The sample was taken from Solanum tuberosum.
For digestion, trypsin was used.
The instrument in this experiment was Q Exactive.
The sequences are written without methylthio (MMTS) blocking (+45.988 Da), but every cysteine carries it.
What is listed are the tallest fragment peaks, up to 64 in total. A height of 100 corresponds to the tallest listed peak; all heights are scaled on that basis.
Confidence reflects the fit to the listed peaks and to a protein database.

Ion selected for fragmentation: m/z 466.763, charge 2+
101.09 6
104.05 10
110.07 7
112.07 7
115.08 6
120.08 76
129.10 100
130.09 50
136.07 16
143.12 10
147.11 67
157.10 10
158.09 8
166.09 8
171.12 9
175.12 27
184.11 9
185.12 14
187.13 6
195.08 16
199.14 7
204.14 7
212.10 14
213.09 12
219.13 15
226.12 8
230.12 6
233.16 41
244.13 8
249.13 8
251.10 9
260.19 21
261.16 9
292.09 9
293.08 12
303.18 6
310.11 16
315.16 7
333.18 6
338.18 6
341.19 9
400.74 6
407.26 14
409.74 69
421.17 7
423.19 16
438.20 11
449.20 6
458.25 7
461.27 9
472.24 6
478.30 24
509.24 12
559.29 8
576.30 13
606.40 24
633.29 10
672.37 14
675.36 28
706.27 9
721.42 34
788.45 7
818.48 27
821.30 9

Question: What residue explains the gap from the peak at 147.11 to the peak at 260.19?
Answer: Spacing 113.08 -> leucine or isoleucine (L/I), residue mass 113.08.

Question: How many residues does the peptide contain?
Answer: Its length is 8 residues.

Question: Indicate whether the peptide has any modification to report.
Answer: None to report.

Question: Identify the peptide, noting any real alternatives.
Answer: NPDKAFLK
ID confidence: 99%

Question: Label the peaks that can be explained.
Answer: y1-H2O = 129.10, imm F = 120.08, y7²⁺ = 409.74, y1 = 147.11, y1-NH3 = 130.09, y6 = 721.42, y7 = 818.48, y4 = 478.30, y5 = 606.40, y2 = 260.19, b2-NH3 = 195.08, b2 = 212.10, internal PDKAFL = 672.37, y3 = 407.26, b5-NH3 = 509.24, b4-NH3 = 438.20, a2 = 184.11, y4-NH3 = 461.27, internal PDKAF = 559.29, internal DKA = 315.16, parent-NH3²⁺ = 458.25, y7-H2O²⁺ = 400.74